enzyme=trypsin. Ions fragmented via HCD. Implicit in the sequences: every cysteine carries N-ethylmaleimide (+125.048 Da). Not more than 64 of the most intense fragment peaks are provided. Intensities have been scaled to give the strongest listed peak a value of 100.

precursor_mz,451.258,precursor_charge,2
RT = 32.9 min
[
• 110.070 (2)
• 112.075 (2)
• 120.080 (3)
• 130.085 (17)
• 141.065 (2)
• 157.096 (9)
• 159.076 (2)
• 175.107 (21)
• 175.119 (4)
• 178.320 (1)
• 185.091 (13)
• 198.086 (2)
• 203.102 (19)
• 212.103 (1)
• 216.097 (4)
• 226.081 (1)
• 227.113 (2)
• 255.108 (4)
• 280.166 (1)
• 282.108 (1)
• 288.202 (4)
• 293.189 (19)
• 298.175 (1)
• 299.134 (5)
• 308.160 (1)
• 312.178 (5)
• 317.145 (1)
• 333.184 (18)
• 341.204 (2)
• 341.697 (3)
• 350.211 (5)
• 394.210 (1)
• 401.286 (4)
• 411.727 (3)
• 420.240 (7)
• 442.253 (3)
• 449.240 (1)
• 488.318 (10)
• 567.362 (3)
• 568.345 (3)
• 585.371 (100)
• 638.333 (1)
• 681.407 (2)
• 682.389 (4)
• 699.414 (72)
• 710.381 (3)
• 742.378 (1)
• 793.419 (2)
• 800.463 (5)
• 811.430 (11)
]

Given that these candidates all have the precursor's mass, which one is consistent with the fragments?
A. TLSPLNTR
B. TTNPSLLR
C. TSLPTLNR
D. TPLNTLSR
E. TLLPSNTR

B, which is TTNPSLLR.

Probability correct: 99%
Annotated peaks:
175.107,a2
175.119,y1
185.091,b2-H2O
198.086,int TN-H2O
203.102,b2
212.103,int NP
216.097,int TN
280.166,int PSL-H2O
288.202,y2
293.189,y5++
298.175,int PSL
299.134,b3-H2O
317.145,b3
341.204,y6-H2O++
341.697,y6-NH3++
350.211,y6++
401.286,y3
442.253,precursor-H2O++
488.318,y4
567.362,y5-H2O
568.345,y5-NH3
585.371,y5
681.407,y6-H2O
682.389,y6-NH3
699.414,y6
800.463,y7